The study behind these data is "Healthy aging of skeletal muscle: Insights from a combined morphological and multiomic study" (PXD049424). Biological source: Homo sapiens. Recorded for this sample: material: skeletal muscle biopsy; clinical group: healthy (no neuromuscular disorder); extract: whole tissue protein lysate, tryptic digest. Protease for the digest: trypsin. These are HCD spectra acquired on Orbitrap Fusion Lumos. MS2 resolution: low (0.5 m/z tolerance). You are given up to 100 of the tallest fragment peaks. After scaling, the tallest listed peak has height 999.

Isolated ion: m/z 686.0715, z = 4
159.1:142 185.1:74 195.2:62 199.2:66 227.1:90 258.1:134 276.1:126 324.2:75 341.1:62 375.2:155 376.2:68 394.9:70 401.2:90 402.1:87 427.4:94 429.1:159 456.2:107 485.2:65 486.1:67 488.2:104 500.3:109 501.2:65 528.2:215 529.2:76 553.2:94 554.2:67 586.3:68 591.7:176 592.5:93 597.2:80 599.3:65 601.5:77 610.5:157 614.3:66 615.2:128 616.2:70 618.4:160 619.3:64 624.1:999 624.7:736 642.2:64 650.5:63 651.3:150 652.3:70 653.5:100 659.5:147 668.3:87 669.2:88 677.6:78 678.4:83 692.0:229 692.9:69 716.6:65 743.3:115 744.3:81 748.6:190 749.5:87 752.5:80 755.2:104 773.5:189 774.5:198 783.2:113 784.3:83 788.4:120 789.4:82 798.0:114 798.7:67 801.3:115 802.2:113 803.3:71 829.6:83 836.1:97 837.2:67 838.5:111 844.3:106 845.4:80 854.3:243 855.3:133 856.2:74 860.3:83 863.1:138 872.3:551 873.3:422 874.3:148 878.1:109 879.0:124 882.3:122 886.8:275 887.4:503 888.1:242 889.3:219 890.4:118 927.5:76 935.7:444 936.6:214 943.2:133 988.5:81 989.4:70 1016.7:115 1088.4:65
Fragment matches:
276.1  y2
375.2  y3
488.2  y4
651.3  y5
788.4  y6
988.5  y8
659.5  y12 2+
838.5  y15 2+
887.4  y16 2+
935.7  y17 2+
624.1  y17 3+
429.1  b4
528.2  b5
615.2  b6
801.3  b7
872.3  b8
485.2  b9 2+
258.1  y2-H2O
650.5  y12-H2O 2+
597.2  b6-H2O
854.3  b8-H2O
844.3  a8
401.2  b7 2+ or a4
159.1  Imm-W
529.2  b5 M+1
652.3  y5 M+1
855.3  b8-H2O M+1
Likeliest peptide: TSCHVSWAPPENDGGSQVTHYIVEK, 0.99
Molecular formula: C119H177N33O40S | Precursor mass error: +0.6 ppm | Intensity explained: 38% | Cleavages seen: 14 of 24 | Organism: Homo sapiens | Residues whose order the peaks leave open: T1-H4, E11-D13, G14-Q17, V18-T19, E24-K25